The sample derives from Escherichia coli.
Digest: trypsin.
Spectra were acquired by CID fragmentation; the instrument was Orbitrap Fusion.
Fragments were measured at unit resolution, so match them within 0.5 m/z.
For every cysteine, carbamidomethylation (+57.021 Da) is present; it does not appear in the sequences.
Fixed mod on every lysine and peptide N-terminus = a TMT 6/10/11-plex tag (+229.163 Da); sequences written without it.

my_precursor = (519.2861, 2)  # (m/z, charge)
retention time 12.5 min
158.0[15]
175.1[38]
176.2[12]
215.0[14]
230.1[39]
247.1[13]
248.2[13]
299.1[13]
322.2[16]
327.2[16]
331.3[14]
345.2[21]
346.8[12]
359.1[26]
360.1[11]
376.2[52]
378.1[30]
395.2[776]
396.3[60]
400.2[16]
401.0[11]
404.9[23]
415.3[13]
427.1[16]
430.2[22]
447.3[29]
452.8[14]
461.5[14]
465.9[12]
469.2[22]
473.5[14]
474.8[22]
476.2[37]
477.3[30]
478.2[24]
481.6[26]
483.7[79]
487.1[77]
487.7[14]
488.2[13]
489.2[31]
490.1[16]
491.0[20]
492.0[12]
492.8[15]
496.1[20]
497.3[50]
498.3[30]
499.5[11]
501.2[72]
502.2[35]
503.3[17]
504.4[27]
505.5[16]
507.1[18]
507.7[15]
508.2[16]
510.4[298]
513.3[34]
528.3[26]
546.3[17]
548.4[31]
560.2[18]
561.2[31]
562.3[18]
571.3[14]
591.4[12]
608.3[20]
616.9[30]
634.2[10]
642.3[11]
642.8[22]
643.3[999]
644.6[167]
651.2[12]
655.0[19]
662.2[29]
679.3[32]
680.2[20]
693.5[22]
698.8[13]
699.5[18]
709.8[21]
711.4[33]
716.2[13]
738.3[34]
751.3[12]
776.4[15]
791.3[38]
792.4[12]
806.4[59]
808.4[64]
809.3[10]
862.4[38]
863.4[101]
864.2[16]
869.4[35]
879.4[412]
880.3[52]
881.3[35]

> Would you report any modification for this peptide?
No, none to report.

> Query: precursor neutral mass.
1036.558 Da, the result of (m/z minus 1.00728) times 2.

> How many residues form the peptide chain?
Its length is 7 residues.

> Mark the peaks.
y1	175.1
y3-NH3	378.1
y3	395.2
y3 13C	396.3
b3	528.3
b4	643.3
b5	806.4
b6	863.4
b6 13C	864.2

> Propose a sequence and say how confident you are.
#1 GLQDYGR, 95%

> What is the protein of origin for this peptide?
Octaprenyl diphosphate synthase (ispB, P0AD57), residues 195 to 201.

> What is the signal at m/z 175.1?
m/z 175.1 = y1; the last residue (R), charge 1+.

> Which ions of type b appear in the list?
b3, b4, b5 and b6.

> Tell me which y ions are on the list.
y1 and y3.